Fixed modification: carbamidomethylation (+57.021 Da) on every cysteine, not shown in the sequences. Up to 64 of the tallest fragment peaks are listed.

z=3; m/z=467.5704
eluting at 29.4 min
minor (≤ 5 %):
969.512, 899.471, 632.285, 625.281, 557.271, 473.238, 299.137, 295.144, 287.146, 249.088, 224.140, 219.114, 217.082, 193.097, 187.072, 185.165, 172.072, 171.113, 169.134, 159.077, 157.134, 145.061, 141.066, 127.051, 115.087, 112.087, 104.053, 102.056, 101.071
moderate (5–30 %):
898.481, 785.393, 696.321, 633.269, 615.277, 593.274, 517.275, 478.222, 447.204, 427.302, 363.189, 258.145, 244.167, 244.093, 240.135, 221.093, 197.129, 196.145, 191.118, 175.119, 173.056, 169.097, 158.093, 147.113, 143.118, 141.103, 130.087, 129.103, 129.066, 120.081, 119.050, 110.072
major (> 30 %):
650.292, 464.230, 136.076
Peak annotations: y1 +R (175.12), y4 +SSE (478.22), y7 +GLH (785.39), y8 +I (898.48), y9 +A (969.51), b2 +YG (221.09), y1-NH3 (158.09), a2 (193.10), Imm-E (102.06), Imm-H (110.07), Imm-R-NH3 (112.09), Imm-Y (136.08)
Leading candidate: YGNPAIGLHSSER - confident
Chemical formula: C60H93N19O20; Calculated monoisotopic mass: 1399.6844 Da; Precursor mass error: +3.5 ppm; Cleavages seen: 6 of 12; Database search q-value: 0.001; Precursor neutral mass: 1399.689 Da; Residues the ladder does not order: Y1-G2, N3-P4, G7-H9, S10-E12

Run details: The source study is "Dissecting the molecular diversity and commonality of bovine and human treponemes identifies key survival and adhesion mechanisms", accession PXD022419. Proteins were subjected to digestion with trypsin. Instrument for these spectra: Q Exactive.